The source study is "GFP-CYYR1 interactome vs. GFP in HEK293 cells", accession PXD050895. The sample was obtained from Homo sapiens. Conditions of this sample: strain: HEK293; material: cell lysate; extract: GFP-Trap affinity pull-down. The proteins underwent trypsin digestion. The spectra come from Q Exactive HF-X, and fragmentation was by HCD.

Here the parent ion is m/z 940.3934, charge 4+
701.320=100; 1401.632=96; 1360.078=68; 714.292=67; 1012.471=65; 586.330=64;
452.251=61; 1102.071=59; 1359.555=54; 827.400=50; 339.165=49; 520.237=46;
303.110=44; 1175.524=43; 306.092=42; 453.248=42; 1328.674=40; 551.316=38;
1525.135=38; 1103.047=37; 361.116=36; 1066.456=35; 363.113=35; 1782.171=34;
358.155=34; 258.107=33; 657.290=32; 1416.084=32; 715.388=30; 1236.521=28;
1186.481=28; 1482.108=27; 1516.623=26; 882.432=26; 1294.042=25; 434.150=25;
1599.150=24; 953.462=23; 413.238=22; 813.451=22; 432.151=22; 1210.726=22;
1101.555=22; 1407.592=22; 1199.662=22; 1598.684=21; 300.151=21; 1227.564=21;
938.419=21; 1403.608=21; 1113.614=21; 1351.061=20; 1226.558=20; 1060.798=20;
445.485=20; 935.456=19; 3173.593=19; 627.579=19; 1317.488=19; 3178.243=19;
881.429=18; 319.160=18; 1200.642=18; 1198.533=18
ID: MACGAEFSMIM(ox)DCKGNLYS(-h2o)FGCPEYGQLGHNSDGK
ID confidence: long shot
Also possible: MACGAEFSMIM(ox)D(-h2o)CKGNLYSFGCPEYGQLGHNSDGK - long shot
The peaks do not settle the modification site.
Neutral mass: 3757.544 Da
Marked peaks, taking the likeliest candidate:
ion	m/z
y_13++	701.320
y_13	1401.632
y_10	1012.471
y_25++	1359.555
y_8	827.400
y_5	520.237
ACGA internal	303.110
y_11	1175.524
b_3	306.092
y_28++	1525.135
CGAE internal	361.116
b_4	363.113
GAE internal	258.107
y_6	657.290
y_26++	1416.084
y_28-NH3++	1516.623
b_5	434.150
y_26-NH3++	1407.592
y_29++	1598.684
y_9-NH3	938.419
y_25-NH3++	1351.061
y_3	319.160